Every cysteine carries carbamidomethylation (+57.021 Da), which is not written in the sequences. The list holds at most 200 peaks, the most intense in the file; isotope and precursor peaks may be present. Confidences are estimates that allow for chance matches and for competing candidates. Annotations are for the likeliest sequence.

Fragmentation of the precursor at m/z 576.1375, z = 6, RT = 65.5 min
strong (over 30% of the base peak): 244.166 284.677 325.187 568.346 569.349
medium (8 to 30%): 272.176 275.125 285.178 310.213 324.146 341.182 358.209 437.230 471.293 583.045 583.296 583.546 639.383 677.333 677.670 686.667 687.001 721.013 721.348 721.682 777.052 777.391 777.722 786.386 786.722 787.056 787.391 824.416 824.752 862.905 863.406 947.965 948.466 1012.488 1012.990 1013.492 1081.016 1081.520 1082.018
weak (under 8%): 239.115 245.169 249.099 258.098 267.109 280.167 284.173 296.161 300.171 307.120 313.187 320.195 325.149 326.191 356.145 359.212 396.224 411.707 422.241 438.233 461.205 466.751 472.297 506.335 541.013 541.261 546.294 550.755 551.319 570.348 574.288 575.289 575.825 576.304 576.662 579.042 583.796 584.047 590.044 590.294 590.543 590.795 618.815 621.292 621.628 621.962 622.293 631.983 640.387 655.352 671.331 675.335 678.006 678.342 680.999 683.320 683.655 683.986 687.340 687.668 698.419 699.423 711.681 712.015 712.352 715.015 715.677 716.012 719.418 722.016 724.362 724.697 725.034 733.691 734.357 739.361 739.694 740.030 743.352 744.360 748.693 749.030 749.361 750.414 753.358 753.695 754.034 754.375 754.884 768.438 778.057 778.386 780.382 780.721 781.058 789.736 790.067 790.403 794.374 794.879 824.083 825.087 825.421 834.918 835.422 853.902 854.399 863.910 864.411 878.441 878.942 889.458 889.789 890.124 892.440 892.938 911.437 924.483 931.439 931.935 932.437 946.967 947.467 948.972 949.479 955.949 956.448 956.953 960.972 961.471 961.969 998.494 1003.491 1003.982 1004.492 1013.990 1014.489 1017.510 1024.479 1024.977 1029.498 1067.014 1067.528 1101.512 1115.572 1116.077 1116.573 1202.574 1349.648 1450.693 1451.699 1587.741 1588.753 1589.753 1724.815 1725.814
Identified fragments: 244.166 [y2 +PK], 358.209 [y3 +N], 471.293 [y4 +L], 568.346 [y5 +P], 284.677 [y5(2+)], 639.383 [y6 +A], 320.195 [y6(2+)], 300.171 [b2 +IW], 437.230 [b3 +H], 574.288 [b4 +H], 675.335 [b5 +T], 411.707 [b6(2+) +F], 550.755 [b8(2+) +YN(deam)], 834.918 [b13(2+)], 947.965 [b15(2+) +PE], 1012.488 [b16(2+) +E], 1081.016 [b17(2+) +H], 721.013 [b17(3+)], 753.358 [b18(3+) +P], 786.386 [b19(3+) +V], 824.083 [b20(3+) +L], 341.182 [y3-17], 551.319 [y5-17], 750.414 [y7-18], 1003.491 [b16-18(2+)], 272.176 [a2], 546.294 [a4], 239.115 [int. HT], 249.099 [int. EH-18], 267.109 [int. EH], 275.125 [int. HH], 310.213 [int. PVL], 324.146 [int. WH], 325.187 [int. PLN], 356.145 [int. PEE], 396.224 [int. APLN], 422.241 [int. PLNP], 461.205 [int. WHH], 245.169 [y2 M+1], 285.178 [y5(2+) M+1], 325.149 [int. WH M+1], 326.191 [int. PLN M+1], 359.212 [y3 M+1], 438.233 [b3 M+1], 472.297 [y4 M+1], 569.349 [y5 M+1], 570.348 [y5 M+2], 575.289 [b4 M+1], 640.387 [y6 M+1], 721.348 [b17(3+) M+1], 721.682 [b17(3+) M+2], 722.016 [b17(3+) M+3], 753.695 [b18(3+) M+1], 754.034 [b18(3+) M+2], 754.375 [b18(3+) M+3], 786.722 [b19(3+) M+1], 787.056 [b19(3+) M+2], 787.391 [b19(3+) M+3], 824.416 [b20(3+) M+1], 824.752 [b20(3+) M+2], 825.087 [b20(3+) M+3], 835.422 [b13(2+) M+1], 948.466 [b15(2+) M+1], 948.972 [b15(2+) M+2], 949.479 [b15(2+) M+3], 1012.990 [b16(2+) M+1], 1013.492 [b16(2+) M+2], 1013.990 [b16(2+) M+3], 1081.520 [b17(2+) M+1], 1082.018 [b17(2+) M+2]
Proposed peptide: IWHHTFYN(deam)ELRVAPEEHPVLLTEAPLNPK
Posterior probability: 0.85
Modified residues: deamidation on N8 | Calculated monoisotopic mass: 3450.7725 Da | Share of listed intensity explained: 59% | Backbone bonds with an ion: 18 of 28 | Observed mass: 3450.781 Da

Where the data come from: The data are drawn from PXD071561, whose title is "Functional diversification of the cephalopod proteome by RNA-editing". Sample source (organism): Doryteuthis pealeii. The study examines how extensive ADAR-mediated RNA editing in the squid Doryteuthis pealeii diversifies its proteome. Recoded peptides were measured by quantitative proteomics, together with acetylation, ADP-ribosylation and ubiquitin enrichments and matching abundance runs, to assess effects on protein stability, localization, modifications and activity. Proteolytic enzyme: trypsin. Setup: Orbitrap Exploris 480, HCD.